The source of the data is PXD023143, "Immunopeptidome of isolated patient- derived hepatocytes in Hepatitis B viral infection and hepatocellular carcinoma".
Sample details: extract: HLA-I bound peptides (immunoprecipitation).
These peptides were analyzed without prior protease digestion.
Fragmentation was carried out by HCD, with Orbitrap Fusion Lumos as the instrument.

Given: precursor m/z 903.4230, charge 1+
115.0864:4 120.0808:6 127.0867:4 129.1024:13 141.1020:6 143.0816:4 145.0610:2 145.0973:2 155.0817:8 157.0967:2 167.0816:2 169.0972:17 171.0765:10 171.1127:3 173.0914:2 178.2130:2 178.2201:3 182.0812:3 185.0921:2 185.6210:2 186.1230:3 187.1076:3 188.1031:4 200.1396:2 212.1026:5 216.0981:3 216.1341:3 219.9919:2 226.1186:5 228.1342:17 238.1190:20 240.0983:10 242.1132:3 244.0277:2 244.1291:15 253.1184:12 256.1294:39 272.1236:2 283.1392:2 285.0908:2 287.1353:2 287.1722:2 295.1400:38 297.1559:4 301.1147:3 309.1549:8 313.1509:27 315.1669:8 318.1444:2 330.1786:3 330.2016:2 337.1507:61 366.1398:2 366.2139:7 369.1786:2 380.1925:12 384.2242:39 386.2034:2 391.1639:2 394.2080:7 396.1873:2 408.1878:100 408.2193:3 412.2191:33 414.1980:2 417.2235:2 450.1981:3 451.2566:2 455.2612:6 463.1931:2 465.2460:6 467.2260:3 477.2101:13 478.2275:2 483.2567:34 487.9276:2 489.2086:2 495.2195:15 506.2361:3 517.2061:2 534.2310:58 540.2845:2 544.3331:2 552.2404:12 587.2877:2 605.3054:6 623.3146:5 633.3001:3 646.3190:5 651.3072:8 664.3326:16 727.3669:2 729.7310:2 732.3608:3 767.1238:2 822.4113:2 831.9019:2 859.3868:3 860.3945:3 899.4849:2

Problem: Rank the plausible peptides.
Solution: (-17.03)-QQPASGVAY
Reliability: confident
Alternative assignments: none

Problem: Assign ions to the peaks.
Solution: 182.0812 [y1], 253.1184 [y2], 664.3326 [y7], 240.0983 [b2], 337.1507 [b3], 408.1878 [b4], 495.2195 [b5], 552.2404 [b6], 651.3072 [b7], 478.2275 [y5-H2O], 646.3190 [y7-H2O], 391.1639 [b4-NH3], 477.2101 [b5-H2O], 534.2310 [b6-H2O], 633.3001 [b7-H2O], 212.1026 [a2], 309.1549 [a3], 380.1925 [a4], 467.2260 [a5], 623.3146 [a7], 216.0981 [ASG internal], 226.1186 [SGV-H2O internal], 228.1342 [GVA internal], 238.1190 [PAS-H2O internal], 244.1291 [SGV internal], 256.1294 [PAS internal], 297.1559 [QPA internal], 313.1509 [PASG internal], 315.1669 [ASGV internal], 412.2191 [PASGV internal], 483.2567 [PASGVA internal]

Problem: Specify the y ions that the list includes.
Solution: y1, y2 and y7.